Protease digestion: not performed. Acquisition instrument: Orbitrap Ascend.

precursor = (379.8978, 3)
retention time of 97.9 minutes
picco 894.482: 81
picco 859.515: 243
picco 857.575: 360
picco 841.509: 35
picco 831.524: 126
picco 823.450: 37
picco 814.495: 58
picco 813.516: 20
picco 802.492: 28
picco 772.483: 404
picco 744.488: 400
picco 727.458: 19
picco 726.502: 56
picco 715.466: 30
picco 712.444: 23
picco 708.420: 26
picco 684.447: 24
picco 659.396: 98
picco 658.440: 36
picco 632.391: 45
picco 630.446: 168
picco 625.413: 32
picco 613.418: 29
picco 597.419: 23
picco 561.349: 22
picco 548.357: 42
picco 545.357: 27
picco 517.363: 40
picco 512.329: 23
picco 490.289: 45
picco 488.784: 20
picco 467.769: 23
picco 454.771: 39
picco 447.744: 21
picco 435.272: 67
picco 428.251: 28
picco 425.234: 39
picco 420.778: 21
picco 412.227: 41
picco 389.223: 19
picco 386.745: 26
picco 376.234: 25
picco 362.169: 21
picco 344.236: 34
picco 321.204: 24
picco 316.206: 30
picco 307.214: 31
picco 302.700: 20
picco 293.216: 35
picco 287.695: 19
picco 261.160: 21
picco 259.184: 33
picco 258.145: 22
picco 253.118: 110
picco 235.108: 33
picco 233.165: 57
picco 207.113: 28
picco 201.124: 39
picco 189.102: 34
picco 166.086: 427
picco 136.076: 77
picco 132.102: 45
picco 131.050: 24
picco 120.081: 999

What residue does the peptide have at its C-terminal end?
Residue: phenylalanine (F).

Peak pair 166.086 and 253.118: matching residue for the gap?
Gap: 87.032 | Match: serine (S) | Residue mass: 87.032

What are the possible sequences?
1. RKLFIGGLSF	99%

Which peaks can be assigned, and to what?
m/z 166.086: y_1
m/z 253.118: y_2
m/z 545.357: b_4
m/z 658.440: b_5
m/z 715.466: b_6
m/z 772.483: b_7
m/z 386.745: b_7^2
m/z 235.108: y_2-H2O
m/z 517.363: a_4
m/z 630.446: a_5
m/z 744.488: a_7
m/z 201.124: int. LS
m/z 233.165: int. LF-CO
m/z 258.145: int. GLS
m/z 261.160: int. LF
m/z 120.081: imm F

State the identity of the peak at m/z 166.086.
m/z 166.086 is labelled y_1, which refers to the last residue (F), charge 1+.

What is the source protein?
Heterogeneous nuclear ribonucleoprotein A1 (HNRNPA1, P09651), residues 14 to 23 (shared; other genes: 4).

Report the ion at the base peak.
The peak at m/z 120.081 is assigned to imm F, which represents the immonium ion of phenylalanine.

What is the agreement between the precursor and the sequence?
Using the theoretical m/z of 379.8975, one obtains an error of +0.8 ppm.